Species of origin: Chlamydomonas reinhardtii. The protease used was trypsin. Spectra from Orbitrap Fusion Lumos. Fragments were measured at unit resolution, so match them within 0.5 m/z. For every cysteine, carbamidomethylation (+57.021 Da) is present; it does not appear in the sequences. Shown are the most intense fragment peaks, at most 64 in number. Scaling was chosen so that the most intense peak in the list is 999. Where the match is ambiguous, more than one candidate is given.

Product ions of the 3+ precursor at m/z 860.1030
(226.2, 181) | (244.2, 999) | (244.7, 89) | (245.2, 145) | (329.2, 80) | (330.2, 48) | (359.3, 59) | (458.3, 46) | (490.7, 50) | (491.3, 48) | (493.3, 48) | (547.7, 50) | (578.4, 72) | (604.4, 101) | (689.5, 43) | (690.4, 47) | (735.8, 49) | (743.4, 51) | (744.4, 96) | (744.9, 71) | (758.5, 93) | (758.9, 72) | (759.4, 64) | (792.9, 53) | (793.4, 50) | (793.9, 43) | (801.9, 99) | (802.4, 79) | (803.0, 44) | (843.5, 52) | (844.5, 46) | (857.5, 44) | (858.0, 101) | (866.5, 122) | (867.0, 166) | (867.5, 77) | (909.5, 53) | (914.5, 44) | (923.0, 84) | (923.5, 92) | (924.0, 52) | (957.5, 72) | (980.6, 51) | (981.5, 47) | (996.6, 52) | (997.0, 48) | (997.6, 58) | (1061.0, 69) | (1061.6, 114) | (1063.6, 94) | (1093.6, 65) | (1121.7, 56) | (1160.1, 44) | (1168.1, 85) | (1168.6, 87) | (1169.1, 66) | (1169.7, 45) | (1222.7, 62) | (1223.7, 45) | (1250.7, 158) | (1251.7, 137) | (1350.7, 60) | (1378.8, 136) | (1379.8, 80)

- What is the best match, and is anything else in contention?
  GRDFKLGSFLEQHSELFEVDPK
Estimated probability: 99%
Lower-ranked matches: none

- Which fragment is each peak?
  - y2-H2O, 226.2
- y2, 244.2
- b3, 329.2
- y3, 359.3
- y4, 458.3
- b5, 604.4
- b13++, 758.5
- b14-H2O++, 792.9
- b14++, 801.9
- b8-H2O, 843.5
- b15-H2O++, 857.5
- b15++, 866.5
- a9, 980.6
- b17++, 996.6
- b18++, 1061.0
- y9, 1063.6
- a10, 1093.6
- b10, 1121.7
- b20++, 1168.1
- b11, 1250.7
- b11 isotope, 1251.7
- b12, 1378.8
- b12 isotope, 1379.8

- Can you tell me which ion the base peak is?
  The ion at m/z 244.2 is y2, corresponding to the last 2 residues (PK), charge 1+.

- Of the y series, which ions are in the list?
  y2, y3, y4 and y9.